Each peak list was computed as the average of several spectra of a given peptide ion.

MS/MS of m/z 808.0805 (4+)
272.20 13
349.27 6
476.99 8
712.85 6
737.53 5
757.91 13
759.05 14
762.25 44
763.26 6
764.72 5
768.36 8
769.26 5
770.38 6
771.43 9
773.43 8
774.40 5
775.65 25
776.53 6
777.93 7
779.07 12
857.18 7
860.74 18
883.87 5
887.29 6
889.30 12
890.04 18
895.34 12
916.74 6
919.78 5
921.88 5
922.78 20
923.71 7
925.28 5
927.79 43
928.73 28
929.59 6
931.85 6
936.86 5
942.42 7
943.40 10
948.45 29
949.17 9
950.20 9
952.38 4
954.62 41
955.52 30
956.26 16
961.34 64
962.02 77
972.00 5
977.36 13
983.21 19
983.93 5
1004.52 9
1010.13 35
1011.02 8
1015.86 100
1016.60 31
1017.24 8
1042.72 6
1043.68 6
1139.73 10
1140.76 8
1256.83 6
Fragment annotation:
| m/z | ion |
|---|---|
| 272.20 | y2 |
| 952.38 | y8 |
| 860.74 | y21+++ |
| 927.79 | y23+++ |
| 961.34 | y24+++ |
| 349.27 | b3 |
| 1139.73 | b19++ |
| 770.38 | a7 |
| 1015.86 | y25+++ or b17-H2O++ |
Interpretation: NAYTNSFMNNFHHNLNENDMGTHSS[Phospho]PR
Certainty: 75%
Alternative assignments: NAYTNSFMNNFHHNLNENDMGTHS[Phospho]SPR (10%); NAYTNSFMNNFHHNLNENDMGT[Phospho]HSSPR (5%)

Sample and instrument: Taxon: Plasmodium falciparum. Spectra were acquired by CID fragmentation. Fragment masses are of low resolution, good to about 0.5 m/z.